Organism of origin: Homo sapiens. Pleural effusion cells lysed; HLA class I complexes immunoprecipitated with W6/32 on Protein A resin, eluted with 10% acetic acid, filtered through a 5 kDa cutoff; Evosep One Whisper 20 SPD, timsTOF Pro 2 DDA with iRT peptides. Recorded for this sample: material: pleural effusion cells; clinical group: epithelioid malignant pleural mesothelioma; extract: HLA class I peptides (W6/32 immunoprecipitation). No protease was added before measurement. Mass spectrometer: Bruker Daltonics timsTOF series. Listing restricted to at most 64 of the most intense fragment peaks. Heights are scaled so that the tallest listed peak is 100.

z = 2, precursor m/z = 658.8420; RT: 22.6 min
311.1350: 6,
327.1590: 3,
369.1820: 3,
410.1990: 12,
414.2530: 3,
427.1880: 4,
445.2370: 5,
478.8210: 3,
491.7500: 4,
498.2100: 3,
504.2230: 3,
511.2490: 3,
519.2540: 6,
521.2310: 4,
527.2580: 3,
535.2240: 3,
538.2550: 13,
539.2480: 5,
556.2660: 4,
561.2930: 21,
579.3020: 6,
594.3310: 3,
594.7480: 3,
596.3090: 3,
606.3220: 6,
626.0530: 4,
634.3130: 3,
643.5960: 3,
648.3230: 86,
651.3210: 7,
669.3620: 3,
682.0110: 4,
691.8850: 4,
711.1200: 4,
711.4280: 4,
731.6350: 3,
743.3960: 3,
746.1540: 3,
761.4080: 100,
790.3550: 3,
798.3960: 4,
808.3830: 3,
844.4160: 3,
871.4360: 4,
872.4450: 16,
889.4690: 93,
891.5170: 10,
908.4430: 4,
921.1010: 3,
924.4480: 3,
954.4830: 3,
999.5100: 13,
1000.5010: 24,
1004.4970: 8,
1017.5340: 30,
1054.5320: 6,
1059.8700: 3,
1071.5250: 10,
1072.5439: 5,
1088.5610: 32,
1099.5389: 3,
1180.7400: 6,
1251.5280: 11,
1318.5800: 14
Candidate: EVAQQISDAISR [99%]
Modified residues: none; Elemental formula: C54H93N17O21; Precursor mass error: -2.8 ppm; Intensity explained: 71%; Backbone bonds with an ion: 7 of 11; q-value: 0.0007; From protein: Charged multivesicular body protein 4a (CHMP4A, Q9BY43); Protein positions: 137-148; Species: Homo sapiens; Precursor neutral mass: 1315.669 Da; Stretches of unproven order: D8-R12
Labelled peaks: 410.1990: b4-18, 445.2370: y8^2+, 538.2550: b5-18, 539.2480: b5-17, 556.2660: b5, 561.2930: y5, 594.3310: y11^2+, 648.3230: y6, 669.3620: b6, 743.3960: y7-18, 761.4080: y7, 872.4450: y8-17, 889.4690: y8, 924.4480: b9-18, 999.5100: y9-18, 1000.5010: y9-17, 1017.5340: y9, 1071.5250: y10-17, 1072.5439: y10-17 isotope, 1088.5610: y10